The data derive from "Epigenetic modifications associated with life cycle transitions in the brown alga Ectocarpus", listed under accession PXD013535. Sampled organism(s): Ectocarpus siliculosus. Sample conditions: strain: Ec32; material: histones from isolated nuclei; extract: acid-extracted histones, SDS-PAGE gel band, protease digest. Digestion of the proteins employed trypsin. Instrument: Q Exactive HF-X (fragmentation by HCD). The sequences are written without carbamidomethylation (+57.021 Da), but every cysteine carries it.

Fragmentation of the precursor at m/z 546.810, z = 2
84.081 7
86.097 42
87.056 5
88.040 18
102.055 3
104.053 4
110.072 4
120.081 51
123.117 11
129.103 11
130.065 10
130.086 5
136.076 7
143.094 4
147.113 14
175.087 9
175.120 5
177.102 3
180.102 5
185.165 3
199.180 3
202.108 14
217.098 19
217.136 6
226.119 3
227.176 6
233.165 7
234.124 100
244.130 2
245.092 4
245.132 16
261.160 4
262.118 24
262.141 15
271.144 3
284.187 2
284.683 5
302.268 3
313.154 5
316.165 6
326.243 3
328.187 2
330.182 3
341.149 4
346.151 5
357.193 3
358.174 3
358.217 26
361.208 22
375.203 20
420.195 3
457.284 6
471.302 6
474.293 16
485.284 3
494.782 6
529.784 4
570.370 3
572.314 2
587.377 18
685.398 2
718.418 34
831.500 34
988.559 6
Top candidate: NFLMLLVDK 0.99
Modifications: none
Calculated mass: 1091.6049 Da
Bond coverage: 7 of 8
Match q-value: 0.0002
Protein match: ATP synthase subunit delta, chloroplastic (atpD, D1J796)
Position in protein: 89-97
Measured neutral mass: 1091.605 Da
Marked peaks: 84.081 is imm(K-NH3); 86.097 is imm(L/I); 87.056 is a1; 88.040 is imm(D); 104.053 is imm(M); 120.081 is imm(F); 129.103 is y1-H2O; 130.086 is y1-NH3; 147.113 is y1; 199.180 is internal LL-CO; 217.136 is internal LM-CO; 227.176 is internal LL; 233.165 is internal FL-CO; 234.124 is a2; 244.130 is y2-H2O; 245.092 is b2-NH3; 245.132 is internal LM; 261.160 is internal FL; 262.118 is b2; 262.141 is y2; 326.243 is internal LLV; 328.187 is internal LVD; 357.193 is b3-H2O; 358.174 is b3-NH3; 358.217 is internal LML; 361.208 is y3; 375.203 is b3; 457.284 is internal MLLV; 471.302 is internal LMLL; 474.293 is y4; 587.377 is y5; 718.418 is y6; 831.500 is y7